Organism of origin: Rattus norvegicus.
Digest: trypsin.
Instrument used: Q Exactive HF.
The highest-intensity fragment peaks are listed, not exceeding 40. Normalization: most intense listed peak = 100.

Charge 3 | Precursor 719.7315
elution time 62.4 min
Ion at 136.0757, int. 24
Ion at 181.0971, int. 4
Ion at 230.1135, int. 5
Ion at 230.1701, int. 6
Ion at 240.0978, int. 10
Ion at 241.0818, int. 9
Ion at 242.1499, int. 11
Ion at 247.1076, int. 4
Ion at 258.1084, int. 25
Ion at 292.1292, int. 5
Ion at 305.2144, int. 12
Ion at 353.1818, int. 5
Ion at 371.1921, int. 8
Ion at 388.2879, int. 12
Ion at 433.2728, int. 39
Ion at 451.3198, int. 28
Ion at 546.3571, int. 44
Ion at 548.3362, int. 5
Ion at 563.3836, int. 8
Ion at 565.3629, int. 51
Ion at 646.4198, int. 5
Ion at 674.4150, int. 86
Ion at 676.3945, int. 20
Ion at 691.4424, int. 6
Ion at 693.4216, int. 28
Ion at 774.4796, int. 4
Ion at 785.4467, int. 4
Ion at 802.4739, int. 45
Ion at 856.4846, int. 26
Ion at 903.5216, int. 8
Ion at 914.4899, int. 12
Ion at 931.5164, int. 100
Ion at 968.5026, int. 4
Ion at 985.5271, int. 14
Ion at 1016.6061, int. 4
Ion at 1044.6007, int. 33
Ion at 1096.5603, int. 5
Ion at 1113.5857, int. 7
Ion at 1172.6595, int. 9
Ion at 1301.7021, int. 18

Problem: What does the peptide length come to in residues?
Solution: The peptide has 12 residues.

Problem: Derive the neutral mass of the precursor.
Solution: The value is 2156.173 Da, the product of (m/z − 1.00728) and 3.

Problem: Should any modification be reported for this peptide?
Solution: Yes. On the peptide: a TMTpro tag on the N-terminus and a TMTpro tag on K12.

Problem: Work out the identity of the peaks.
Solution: y1 (451.32); y2 (565.36); y3 (693.42); y4 (856.48); y5 (985.53); y6 (1113.59); b1 (433.27); b2 (546.36); b3 (674.42); b4 (802.47); b5 (931.52); b6 (1044.60); b7 (1172.66); b8 (1301.70); y2-NH3 (548.34); y3-NH3 (676.39); y5-NH3 (968.50); y6-NH3 (1096.56); b4-NH3 (785.45); b5-NH3 (914.49); a3 (646.42); a4 (774.48); a5 (903.52); a6 (1016.61); internal-QE-CO (230.11); internal-QE-H2O (240.10); internal-LQ (242.15); internal-QE (258.11); internal-YQ (292.13); internal-QEL-H2O (353.18); internal-QEL (371.19); immonium Y (136.08); cleaved tag (305.21)

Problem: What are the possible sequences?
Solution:
* [+304.2071]-QLQQELQEYQNK[+304.2071] [99%]

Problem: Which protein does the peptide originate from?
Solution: Intersectin 2 (Itsn2, A0A8I6A8K6), residues 573 to 584 (other genes whose proteins hold it: 1).

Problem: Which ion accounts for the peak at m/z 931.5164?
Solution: m/z 931.5164 is assigned as b5, that is, the first 5 residues (QLQQE), charge 1+.